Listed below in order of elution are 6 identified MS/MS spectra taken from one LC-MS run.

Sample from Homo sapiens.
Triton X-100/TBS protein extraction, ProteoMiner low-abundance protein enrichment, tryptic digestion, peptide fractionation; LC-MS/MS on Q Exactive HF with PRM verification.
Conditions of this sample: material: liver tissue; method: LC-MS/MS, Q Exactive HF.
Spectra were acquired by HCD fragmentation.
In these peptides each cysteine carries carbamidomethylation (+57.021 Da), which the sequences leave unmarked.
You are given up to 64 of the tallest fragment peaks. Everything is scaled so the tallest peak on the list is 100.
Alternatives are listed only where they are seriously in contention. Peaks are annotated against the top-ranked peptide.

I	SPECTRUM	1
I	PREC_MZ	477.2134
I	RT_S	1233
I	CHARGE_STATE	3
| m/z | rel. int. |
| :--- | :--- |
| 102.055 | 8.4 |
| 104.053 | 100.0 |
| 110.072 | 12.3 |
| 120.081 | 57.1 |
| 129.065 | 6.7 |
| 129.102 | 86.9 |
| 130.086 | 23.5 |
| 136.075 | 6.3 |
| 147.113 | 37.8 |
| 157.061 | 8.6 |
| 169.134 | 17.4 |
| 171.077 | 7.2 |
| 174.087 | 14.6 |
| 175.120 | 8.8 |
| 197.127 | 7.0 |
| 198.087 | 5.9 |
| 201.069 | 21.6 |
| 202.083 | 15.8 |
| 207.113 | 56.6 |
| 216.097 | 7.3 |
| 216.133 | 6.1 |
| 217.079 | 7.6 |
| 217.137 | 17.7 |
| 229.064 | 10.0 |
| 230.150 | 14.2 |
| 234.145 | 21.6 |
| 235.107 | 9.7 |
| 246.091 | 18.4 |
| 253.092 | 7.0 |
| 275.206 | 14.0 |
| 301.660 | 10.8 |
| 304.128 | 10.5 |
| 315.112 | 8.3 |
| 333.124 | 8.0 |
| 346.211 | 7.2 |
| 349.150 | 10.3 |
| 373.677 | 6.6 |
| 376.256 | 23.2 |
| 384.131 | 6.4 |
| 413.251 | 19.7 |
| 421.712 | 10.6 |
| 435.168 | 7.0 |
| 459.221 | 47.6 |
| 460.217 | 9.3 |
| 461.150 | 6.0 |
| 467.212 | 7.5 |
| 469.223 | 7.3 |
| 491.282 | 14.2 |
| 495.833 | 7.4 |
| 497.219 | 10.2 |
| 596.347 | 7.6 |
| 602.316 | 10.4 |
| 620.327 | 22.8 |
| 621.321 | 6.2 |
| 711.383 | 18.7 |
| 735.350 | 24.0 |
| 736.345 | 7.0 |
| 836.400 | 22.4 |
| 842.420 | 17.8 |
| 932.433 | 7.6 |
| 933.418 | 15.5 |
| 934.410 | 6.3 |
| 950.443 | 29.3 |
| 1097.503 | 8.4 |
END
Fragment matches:
102.055	imm E
104.053	imm M
120.081	imm F
129.102	y1-H2O
130.086	y1-NH3
147.113	y1
174.087	int NS-CO
198.087	int NT-H2O
202.083	int NS
207.113	int SF-CO
216.097	int NT
229.064	b2-NH3
230.150	int TK
235.107	int SF
246.091	b2
275.206	y2
301.660	y5-H2O²⁺
315.112	b3-H2O
333.124	b3
349.150	int NSF
376.256	y3
461.150	int TDED
467.212	y8-NH3²⁺
491.282	y4
602.316	y5-H2O
620.327	y5
735.350	y6
836.400	y7
932.433	y8-H2O
933.418	y8-NH3
950.443	y8
1097.503	y9
Candidate sequences:
* MNSFNTDEDTKK, 99%
Theoretical neutral mass: 1428.6191 Da
Explained intensity: 66%

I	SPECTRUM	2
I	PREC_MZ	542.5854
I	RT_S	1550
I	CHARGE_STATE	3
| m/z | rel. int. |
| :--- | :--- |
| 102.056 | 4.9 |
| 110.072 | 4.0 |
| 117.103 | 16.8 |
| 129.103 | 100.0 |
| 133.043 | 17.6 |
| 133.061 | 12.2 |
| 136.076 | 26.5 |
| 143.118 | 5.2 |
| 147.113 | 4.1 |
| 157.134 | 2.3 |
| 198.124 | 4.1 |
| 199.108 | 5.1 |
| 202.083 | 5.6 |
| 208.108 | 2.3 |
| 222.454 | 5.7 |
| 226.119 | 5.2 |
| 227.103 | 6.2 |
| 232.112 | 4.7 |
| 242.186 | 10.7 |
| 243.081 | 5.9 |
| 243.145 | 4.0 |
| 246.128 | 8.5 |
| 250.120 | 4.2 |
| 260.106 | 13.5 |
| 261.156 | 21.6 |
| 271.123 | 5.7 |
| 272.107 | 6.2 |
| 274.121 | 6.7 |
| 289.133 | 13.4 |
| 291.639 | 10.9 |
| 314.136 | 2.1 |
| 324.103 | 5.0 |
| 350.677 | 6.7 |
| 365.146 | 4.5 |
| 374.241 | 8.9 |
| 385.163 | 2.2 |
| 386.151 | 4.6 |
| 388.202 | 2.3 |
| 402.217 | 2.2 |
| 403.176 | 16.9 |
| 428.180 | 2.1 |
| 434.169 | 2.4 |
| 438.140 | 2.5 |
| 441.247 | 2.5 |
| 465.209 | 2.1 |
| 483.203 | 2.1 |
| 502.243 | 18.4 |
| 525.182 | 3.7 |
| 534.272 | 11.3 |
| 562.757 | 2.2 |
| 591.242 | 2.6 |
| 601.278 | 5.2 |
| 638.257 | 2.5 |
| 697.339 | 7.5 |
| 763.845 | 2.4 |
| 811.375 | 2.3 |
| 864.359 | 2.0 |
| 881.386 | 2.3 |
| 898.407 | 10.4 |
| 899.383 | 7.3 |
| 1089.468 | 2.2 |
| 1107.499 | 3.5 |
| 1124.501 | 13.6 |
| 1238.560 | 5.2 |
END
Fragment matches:
102.056	imm E
133.043	imm C(cam)
133.061	y1
136.076	imm Y
232.112	a2
243.145	y2-H2O
260.106	b2
261.156	y2
291.639	b5-NH3²⁺
314.136	int PES
365.146	int SNY
374.241	y3
388.202	b3
402.217	int CLK
403.176	int CKN
428.180	int NPES
465.209	b8²⁺
502.243	b4
534.272	y4
562.757	y9²⁺
591.242	int PESNY
697.339	y5
763.845	y12²⁺
811.375	y6
881.386	y7-NH3
898.407	y7
1107.499	y9-NH3
1124.501	y9
1238.560	y10
Candidate sequences:
* VCKNPESNYCLKN, 99%
Theoretical neutral mass: 1624.7338 Da
Explained intensity: 46%

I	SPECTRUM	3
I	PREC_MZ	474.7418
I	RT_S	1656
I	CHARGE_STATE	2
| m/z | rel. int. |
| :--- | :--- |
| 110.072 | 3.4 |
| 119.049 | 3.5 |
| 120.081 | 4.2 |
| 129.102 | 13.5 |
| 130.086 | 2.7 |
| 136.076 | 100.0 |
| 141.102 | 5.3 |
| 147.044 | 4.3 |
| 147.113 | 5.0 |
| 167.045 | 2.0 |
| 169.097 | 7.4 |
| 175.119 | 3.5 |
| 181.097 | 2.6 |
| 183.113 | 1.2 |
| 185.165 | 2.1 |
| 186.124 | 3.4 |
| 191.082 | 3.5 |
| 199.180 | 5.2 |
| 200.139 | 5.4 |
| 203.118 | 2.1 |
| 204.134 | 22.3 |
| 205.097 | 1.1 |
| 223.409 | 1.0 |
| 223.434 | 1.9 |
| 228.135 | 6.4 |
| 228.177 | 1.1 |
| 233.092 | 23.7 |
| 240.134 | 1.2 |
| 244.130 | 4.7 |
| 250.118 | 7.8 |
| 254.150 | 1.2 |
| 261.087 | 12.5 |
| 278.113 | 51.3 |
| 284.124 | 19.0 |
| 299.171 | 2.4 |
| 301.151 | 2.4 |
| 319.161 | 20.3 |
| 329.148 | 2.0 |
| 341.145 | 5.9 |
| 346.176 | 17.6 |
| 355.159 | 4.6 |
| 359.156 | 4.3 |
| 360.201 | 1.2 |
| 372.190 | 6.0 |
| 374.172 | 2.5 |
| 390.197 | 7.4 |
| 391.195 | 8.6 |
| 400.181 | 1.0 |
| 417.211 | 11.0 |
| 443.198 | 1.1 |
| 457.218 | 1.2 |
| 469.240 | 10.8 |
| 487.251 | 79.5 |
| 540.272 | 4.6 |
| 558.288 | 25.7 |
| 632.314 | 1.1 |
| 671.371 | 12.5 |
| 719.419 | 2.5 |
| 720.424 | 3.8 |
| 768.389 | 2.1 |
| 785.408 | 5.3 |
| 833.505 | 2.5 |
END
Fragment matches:
129.102	y1-H2O
130.086	y1-NH3
136.076	imm Y
141.102	int AP-CO
147.113	y1
169.097	int AP
186.124	y2-H2O
200.139	int NL-CO
204.134	y2
228.135	int NL
240.134	int APA
244.130	y5²⁺
250.118	a2
261.087	b2-NH3
278.113	b2
284.124	int PAD
299.171	int NLA
301.151	y3-H2O
319.161	y3
341.145	int PADG
355.159	int APAD
372.190	y4-H2O
374.172	b3-NH3
390.197	y4
391.195	b3
469.240	y5-H2O
487.251	y5
540.272	y6-H2O
558.288	y6
671.371	y7
768.389	y8-NH3
785.408	y8
Candidate sequences:
* YNLAPADGK, 99%
Theoretical neutral mass: 947.4712 Da
Explained intensity: 80%

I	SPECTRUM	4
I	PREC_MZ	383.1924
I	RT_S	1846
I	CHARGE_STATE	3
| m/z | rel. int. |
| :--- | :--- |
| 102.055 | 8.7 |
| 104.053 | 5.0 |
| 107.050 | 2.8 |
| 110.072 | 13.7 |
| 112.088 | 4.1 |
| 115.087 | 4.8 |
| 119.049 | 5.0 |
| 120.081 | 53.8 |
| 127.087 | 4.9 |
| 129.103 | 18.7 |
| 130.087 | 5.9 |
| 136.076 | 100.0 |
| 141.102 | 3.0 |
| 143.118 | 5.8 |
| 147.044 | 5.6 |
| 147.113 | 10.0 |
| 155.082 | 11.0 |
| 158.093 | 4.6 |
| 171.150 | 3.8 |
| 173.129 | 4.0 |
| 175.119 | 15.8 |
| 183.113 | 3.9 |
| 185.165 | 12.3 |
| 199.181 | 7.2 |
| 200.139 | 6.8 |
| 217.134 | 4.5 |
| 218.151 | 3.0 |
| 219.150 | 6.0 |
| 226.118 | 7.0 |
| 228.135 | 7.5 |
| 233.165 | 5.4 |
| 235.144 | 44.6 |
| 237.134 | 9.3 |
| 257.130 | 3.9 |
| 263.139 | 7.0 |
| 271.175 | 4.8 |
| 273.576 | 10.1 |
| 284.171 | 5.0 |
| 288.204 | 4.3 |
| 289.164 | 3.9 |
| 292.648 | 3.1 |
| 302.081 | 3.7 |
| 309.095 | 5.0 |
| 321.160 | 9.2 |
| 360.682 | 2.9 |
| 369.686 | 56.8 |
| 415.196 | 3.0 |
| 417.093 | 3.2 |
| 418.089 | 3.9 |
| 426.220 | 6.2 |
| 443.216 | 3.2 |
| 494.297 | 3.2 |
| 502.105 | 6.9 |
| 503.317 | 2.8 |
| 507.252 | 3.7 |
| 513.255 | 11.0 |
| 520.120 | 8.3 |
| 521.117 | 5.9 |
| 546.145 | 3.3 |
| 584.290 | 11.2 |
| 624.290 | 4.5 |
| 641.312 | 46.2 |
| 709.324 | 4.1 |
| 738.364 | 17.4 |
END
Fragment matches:
110.072	imm H
112.088	imm R-NH3
120.081	imm F
127.087	int PG-CO
136.076	imm Y
155.082	int PG
158.093	y1-NH3
175.119	y1
226.118	int PGA
235.144	a2
257.130	y4²⁺
263.139	b2
289.164	y2
292.648	y5²⁺
321.160	y6²⁺
360.682	y7-H2O²⁺
369.686	y7²⁺
426.220	y3
443.216	y8²⁺
513.255	y4
584.290	y5
624.290	y6-NH3
641.312	y6
738.364	y7
Candidate sequences:
* YVFPGASHNR, 99%
Theoretical neutral mass: 1146.5570 Da
Explained intensity: 66%

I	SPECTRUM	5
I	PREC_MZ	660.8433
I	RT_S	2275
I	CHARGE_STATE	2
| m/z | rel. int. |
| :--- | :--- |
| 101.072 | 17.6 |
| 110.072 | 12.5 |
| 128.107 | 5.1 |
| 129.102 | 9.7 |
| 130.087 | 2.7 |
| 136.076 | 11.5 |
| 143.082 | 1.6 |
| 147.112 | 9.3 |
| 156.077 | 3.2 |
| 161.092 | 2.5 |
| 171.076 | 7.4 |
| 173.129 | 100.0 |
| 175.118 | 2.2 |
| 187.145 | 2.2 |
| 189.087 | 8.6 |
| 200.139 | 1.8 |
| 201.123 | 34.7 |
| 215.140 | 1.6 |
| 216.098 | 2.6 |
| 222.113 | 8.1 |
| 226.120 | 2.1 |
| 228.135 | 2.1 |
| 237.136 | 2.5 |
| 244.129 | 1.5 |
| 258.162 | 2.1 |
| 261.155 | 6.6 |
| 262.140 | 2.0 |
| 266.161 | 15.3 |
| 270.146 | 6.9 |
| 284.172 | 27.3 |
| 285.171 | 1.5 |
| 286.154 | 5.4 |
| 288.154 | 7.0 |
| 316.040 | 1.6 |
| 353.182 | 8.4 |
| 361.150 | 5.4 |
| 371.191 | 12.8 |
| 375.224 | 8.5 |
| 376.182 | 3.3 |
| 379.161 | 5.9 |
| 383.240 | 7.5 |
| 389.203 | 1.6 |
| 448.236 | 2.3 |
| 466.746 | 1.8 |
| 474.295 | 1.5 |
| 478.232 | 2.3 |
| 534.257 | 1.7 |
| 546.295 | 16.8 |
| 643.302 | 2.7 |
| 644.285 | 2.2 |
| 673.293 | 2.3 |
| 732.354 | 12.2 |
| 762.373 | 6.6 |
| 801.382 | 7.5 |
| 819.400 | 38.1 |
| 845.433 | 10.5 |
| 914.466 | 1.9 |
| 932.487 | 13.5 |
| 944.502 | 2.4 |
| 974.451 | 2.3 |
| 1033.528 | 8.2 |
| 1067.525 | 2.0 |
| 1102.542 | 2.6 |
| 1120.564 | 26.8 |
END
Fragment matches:
110.072	imm H
129.102	y1-H2O
130.087	y1-NH3
136.076	imm Y
147.112	y1
161.092	int ST-CO
171.076	int ST-H2O
173.129	a2
187.145	int TL-CO
189.087	int ST
201.123	b2
215.140	int TL
237.136	int VH
266.161	y2-H2O
270.146	b3-H2O
284.172	y2
288.154	b3
371.191	b4-H2O
383.240	y3
389.203	b4
466.746	y8²⁺
762.373	y6
801.382	y7-H2O
819.400	y7
914.466	y8-H2O
932.487	y8
1033.528	y9
1102.542	y10-H2O
1120.564	y10
Candidate sequences:
* SISTLGTDYVHK, 99%
Theoretical neutral mass: 1319.6721 Da
Explained intensity: 71%

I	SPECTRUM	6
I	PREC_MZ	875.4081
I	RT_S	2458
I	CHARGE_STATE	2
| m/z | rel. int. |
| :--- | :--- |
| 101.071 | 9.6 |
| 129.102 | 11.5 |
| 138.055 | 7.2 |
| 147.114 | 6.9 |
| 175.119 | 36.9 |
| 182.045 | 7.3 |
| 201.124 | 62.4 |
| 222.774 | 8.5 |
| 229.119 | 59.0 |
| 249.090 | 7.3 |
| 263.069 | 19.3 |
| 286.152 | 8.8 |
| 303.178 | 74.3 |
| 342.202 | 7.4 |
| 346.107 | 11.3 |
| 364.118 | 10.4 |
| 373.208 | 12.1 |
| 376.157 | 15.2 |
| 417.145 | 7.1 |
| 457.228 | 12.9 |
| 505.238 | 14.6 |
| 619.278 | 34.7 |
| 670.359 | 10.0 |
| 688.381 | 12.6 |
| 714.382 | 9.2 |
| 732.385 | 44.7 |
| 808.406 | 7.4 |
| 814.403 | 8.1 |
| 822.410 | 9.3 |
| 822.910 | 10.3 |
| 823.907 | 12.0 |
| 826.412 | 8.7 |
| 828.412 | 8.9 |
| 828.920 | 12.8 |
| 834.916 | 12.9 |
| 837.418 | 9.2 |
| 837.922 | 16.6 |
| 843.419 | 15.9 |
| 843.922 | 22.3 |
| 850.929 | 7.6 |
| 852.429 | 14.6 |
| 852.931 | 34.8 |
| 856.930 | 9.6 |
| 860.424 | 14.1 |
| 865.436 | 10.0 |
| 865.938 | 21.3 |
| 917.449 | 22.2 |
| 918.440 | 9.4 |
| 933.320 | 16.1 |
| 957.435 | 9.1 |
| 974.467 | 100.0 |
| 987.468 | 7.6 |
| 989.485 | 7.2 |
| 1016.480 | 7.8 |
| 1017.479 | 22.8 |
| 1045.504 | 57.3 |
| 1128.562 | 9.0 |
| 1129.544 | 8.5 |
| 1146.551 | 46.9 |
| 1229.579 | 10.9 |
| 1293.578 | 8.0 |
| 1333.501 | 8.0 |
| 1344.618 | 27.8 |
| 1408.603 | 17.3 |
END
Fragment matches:
101.071	imm Q
175.119	y1
201.124	a2
229.119	b2
249.090	int M[Oxidation]T
263.069	int DM[Oxidation]
286.152	y2-NH3
303.178	y2
342.202	b3
346.107	int DM[Oxidation]T-H2O
364.118	int DM[Oxidation]T
376.157	int IDM[Oxidation]
457.228	b4
505.238	y4
619.278	y5
860.424	y7
917.449	y8
957.435	y9-NH3
974.467	y9
1045.504	y10
1146.551	y11
1293.578	y12
1344.618	y13-CH4SO
1408.603	y13
Candidate sequences:
* DIIDM[Oxidation]TAGGQINSDQR, 99%
Theoretical neutral mass: 1748.7999 Da
Explained intensity: 58%